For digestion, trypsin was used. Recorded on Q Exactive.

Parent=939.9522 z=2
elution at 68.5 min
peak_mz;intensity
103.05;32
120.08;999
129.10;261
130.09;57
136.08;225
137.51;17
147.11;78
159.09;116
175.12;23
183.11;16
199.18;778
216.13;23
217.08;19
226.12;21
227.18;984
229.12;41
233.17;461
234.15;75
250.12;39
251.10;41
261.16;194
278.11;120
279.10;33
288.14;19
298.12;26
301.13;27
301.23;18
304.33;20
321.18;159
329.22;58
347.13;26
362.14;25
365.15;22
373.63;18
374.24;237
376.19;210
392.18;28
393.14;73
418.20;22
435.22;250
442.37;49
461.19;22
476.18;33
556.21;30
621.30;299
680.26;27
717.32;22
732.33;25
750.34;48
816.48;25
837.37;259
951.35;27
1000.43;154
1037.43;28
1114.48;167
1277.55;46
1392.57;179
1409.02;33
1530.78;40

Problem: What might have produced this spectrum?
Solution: LLFIDYNYSEWNSSK
Posterior probability: 0.99
Competing matches: none

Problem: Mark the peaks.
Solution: {"120.08": "Imm-F", "129.10": "y_1-H2O+", "130.09": "y_1-NH3+", "136.08": "Imm-Y", "147.11": "y_1+", "159.09": "Imm-W", "199.18": "a_2+", "216.13": "y_2-H2O+", "217.08": "internal SE", "227.18": "b_2+", "229.12": "internal ID", "233.17": "internal LF-CO", "234.15": "y_2+", "250.12": "internal YN-CO", "251.10": "internal YS", "261.16": "internal LF", "278.11": "internal YN", "279.10": "internal DY", "301.13": "internal WN", "321.18": "y_3+", "347.13": "internal NYS-H2O", "365.15": "internal NYS", "374.24": "b_3+", "376.19": "internal FID", "392.18": "internal IDY", "393.14": "internal DYN", "418.20": "y_4-NH3+", "435.22": "y_4+", "556.21": "internal DYNY", "621.30": "y_5+", "732.33": "y_6-H2O+", "750.34": "y_6+", "837.37": "y_7+", "1000.43": "y_8+", "1114.48": "y_9+", "1277.55": "y_10+", "1392.57": "y_11+"}

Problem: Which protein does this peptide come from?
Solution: V-type ATP synthase alpha chain (atpA, A0A0B7GVM1, Treponema phagedenis), residues 544 to 558.

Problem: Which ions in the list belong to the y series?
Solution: y1, y2, y3, y4, y5, y6, y7, y8, y9, y10 and y11.

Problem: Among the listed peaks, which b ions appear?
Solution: b2 and b3.

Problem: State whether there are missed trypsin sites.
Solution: None were missed.